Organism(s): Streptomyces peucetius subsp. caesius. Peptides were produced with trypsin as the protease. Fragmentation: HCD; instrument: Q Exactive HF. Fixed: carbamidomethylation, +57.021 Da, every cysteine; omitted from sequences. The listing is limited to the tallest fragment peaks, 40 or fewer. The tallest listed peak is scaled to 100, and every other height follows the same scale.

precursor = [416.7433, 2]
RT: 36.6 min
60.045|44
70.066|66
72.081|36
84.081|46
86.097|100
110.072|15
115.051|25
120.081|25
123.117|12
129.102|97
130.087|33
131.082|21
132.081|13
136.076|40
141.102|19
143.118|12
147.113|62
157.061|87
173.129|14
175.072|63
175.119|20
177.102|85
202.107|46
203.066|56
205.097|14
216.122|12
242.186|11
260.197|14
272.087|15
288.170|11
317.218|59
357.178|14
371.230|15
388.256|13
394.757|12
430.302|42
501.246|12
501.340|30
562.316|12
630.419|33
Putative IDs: {"SDSLIGLK": 0.99}
Explained intensity: 51% | Bond coverage: 5 of 7 | Protein: DNA-directed RNA polymerase subunit beta' (rpoC, A0ABY6I9X6) | Residues: 1225-1232 | Measured neutral mass: 831.472 Da | Order taken from the database: S1-D2, S3-L4
Peak identities:
86.097	L/I immonium
129.102	y1-H2O
175.072	a2
147.113	y1
317.218	y3
203.066	b2
84.081	K-NH3 immonium
60.045	a1
430.302	y4
130.087	y1-NH3
630.419	y6
371.230	int(SLIG)
272.087	b3-H2O
260.197	y2
242.186	y2-H2O